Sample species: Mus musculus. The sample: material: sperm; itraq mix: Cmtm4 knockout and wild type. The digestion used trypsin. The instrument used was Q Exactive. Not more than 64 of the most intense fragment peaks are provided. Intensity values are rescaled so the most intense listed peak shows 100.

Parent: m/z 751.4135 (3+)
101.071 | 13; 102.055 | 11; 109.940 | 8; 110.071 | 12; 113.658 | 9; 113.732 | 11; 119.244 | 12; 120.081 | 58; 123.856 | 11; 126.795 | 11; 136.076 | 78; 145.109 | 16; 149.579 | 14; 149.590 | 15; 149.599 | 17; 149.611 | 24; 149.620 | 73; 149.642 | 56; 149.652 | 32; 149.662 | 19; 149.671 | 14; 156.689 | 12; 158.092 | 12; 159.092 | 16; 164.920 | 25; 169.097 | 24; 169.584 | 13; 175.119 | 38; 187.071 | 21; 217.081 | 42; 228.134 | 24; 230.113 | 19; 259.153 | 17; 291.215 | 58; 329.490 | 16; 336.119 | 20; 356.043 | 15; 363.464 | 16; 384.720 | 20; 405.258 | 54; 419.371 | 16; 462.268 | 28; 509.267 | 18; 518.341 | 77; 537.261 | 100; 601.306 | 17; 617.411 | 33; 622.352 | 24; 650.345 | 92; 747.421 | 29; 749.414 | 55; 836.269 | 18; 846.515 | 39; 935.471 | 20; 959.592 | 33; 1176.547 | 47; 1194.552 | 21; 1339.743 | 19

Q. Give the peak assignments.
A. {"291.215": "y(1)+", "405.258": "y(2)+", "518.341": "y(3)+", "617.411": "y(4)+", "846.515": "y(6)+", "959.592": "y(7)+", "259.153": "b(1)+", "537.261": "b(3)+", "650.345": "b(4)+", "749.414": "b(5)+", "935.471": "b(7)+", "1194.552": "b(10)+", "622.352": "y(10)-NH3++", "1176.547": "b(10)-H2O+", "509.267": "a(3)+", "187.071": "int GE", "228.134": "int QV", "230.113": "int TQ", "101.071": "imm Q", "102.055": "imm E", "120.081": "imm F", "145.109": "whole tag"}

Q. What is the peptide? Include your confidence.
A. [+144.1021]-NMFLVGEGDSVITQVLNK[+144.1021], very strong, 99%

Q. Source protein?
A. PC4 and SFRS1-interacting protein (Psip1, Q99JF8), residues 423 to 440.